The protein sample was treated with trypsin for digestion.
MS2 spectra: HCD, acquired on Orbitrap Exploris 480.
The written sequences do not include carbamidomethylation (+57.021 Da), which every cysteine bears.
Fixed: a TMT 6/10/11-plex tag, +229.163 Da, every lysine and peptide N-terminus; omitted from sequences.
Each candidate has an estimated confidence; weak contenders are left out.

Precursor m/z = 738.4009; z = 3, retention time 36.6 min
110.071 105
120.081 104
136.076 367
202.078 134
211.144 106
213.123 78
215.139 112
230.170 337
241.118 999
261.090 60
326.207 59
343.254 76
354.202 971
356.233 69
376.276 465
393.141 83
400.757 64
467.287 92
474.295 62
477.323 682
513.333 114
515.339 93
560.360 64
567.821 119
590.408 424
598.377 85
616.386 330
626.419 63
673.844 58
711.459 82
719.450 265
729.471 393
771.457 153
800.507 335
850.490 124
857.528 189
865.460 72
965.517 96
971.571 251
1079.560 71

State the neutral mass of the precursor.
The value is 2212.181 Da, the product of (m/z − 1.00728) and 3.

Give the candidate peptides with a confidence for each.
LTATLAGNYNDMEITK
Match probability: 0.99

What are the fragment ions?
| m/z | ion |
|---|---|
| 477.323 | y2 |
| 376.276 | y1 |
| 590.408 | y3 |
| 729.471 | b5 |
| 136.076 | Y immonium |
| 230.170 | cleaved tag |
| 800.507 | b6 |
| 616.386 | b4 |
| 719.450 | y4 |
| 971.571 | b8 |
| 857.528 | b7 |
| 850.490 | y5 |
| 215.139 | internal TL |
| 965.517 | y6 |
| 515.339 | b3 |
| 598.377 | b4-H2O |
| 393.141 | internal YND |
| 711.459 | b5-H2O |
| 343.254 | b1 |
| 1079.560 | y7 |
| 261.090 | internal ME |